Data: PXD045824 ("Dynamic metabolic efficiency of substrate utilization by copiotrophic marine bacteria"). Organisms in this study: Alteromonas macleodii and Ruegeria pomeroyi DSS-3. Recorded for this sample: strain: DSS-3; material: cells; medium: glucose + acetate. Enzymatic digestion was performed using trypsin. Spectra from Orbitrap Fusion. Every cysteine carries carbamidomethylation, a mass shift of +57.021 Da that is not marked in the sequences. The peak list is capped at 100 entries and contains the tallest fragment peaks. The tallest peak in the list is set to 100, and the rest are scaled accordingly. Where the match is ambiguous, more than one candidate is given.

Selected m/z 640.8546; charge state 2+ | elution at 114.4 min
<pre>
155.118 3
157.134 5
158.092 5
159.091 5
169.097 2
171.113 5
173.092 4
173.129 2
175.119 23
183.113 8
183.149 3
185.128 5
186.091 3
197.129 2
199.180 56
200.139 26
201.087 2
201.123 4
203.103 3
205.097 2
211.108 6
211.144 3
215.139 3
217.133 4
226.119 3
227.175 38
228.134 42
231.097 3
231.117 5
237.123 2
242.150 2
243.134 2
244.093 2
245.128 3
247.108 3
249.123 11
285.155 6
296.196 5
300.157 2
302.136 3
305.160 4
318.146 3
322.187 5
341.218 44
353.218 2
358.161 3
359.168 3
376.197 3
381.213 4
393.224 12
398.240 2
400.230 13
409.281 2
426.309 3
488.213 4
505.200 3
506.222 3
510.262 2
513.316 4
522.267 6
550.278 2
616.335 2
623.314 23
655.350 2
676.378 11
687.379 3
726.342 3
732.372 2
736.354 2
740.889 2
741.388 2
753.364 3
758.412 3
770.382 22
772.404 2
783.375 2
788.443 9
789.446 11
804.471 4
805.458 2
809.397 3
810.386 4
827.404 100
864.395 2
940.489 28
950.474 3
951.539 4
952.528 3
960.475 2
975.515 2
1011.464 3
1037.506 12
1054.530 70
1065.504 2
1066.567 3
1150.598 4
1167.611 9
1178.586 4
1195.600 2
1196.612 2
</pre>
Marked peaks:
- 175.119: y_1 +R
- 322.187: y_2 +F
- 393.224: y_3 +A
- 522.267: y_4 +E
- 623.314: y_5 +T
- 770.382: y_6 +F
- 827.404: y_7 +G
- 940.489: y_8 +L
- 1054.530: y_9 +N
- 1167.611: y_10 +L
- 227.175: b_2 +IL
- 341.218: b_3 +N
- 158.092: y_1-NH3
- 305.160: y_2-NH3
- 376.197: y_3-NH3
- 809.397: y_7-H2O
- 1037.506: y_9-NH3
- 1150.598: y_10-NH3
- 199.180: a_2
- 171.113: int. LG
- 173.092: int. EA-CO
- 200.139: int. LN-CO
- 201.087: int. EA
- 203.103: int. TE-CO
- 205.097: int. GF
- 228.134: int. LN
- 231.097: int. TE
- 249.123: int. FT
- 285.155: int. NLG
- 302.136: int. TEA
- 398.240: int. LNLG
Candidate sequences:
* ILNLGFTEAFR, 0.99
Modifications: none; Calculated mass: 1279.6925 Da; Error: +1.7 ppm; Share of listed intensity explained: 70%; Cleavages seen: 10 of 10; Protein match: Exodeoxyribonuclease III (xth, Q5LQI1); Protein positions: 191-201; Organism: Ruegeria pomeroyi; Precursor neutral mass: 1279.695 Da; Order not fixed by the main ion series: none
Further peaks fit a co-eluting peptide: EFYTALEDFKYLPAGR (3+), giving y_4 400.230, y_5 513.316, y_6 676.378, y_7 804.471, y_8 951.539, y_9 1066.567